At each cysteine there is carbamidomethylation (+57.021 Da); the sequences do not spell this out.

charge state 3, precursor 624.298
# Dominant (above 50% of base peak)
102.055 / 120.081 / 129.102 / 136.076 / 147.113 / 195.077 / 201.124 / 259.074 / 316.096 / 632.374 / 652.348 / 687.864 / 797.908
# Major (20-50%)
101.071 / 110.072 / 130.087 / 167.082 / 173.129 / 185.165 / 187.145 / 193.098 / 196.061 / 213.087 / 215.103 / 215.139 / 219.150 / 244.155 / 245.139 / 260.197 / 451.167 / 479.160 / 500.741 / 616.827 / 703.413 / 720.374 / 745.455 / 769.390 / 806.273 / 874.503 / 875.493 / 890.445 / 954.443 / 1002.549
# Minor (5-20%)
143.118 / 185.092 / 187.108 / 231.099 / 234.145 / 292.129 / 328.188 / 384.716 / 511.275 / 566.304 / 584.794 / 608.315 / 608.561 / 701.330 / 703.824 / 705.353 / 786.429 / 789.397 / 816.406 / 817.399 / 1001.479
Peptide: EM(ox)GYAATEQEISLREK - 0.99
Modifications: oxidation on M2; Explained intensity: 59%; Bonds covered: 11 of 15; Protein: Butyrophilin subfamily 3 member A3 (BTN3A3, O00478); Protein's organism: Homo sapiens; Order not shown by the fragments: E1-M2, S12-E15
Peak identities:
147.11	y(1) +K
632.37	y(5)
745.46	y(6) +I
874.50	y(7) +E
1002.55	y(8) +Q
566.30	y(9)^2 +E
616.83	y(10)^2 +T
652.35	y(11)^2 +A
687.86	y(12)^2 +A
769.39	y(13)^2 +Y
797.91	y(14)^2 +G
129.10	y(1)-H2O
130.09	y(1)-NH3
608.32	y(10)-NH3^2
789.40	y(14)-NH3^2
213.09	b(2)-CH4SO
259.07	b(2)-H2O
316.10	b(3)-H2O
479.16	b(4)-H2O
102.06	a(1)
173.13	internal-IS-CO
201.12	internal-IS
231.10	internal-TE
292.13	internal-GYA
101.07	immonium Q
136.08	immonium Y

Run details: The specimen is from Homo sapiens. Sample details: method: Q Exactive, LC-MS/MS. Protein cleavage by trypsin. The fragments were produced by HCD.